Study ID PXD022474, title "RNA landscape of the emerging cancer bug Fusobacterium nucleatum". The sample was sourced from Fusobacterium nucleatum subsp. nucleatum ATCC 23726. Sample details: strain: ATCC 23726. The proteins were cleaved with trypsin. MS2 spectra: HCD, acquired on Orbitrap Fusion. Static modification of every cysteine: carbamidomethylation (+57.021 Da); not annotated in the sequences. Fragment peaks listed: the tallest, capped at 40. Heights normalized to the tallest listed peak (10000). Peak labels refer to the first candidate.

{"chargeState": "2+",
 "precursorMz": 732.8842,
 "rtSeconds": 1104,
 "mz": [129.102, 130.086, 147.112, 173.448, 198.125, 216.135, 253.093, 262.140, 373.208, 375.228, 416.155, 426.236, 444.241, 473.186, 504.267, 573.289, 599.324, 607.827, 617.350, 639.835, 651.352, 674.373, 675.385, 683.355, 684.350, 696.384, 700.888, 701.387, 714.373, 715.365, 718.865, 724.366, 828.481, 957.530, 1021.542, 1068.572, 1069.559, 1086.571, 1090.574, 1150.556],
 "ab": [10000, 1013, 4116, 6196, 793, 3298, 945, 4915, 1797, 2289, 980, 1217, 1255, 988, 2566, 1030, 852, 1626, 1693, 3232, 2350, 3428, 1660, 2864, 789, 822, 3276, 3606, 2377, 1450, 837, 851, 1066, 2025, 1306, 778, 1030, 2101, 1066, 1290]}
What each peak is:
- 147.112: y1+ +K
- 262.140: y2+ +D
- 375.228: y3+ +I
- 504.267: y4+ +E
- 617.350: y5+ +I
- 1021.542: y8+ +EM[+15.9949]K
- 1150.556: y9+ +E
- 639.835: y10++ +K
- 683.355: y11++ +S
- 444.241: b4+
- 573.289: b5+ +E
- 129.102: y1-H2O+
- 130.086: y1-NH3+
- 828.481: y7-CH4SO+
- 957.530: y8-CH4SO+
- 1086.571: y9-CH4SO+
- 651.352: y11-CH4SO++
- 426.236: b4-H2O+
- 700.888: precursor-CH4SO++
- 724.366: precursor-NH3++
- 701.387: precursor-CH4SO++ iso1
Top candidate: VSKEEM[+15.9949]KIEIDK, secure
Calculated mass: 1463.7541 Da
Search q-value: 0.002
Organism: Fusobacterium nucleatum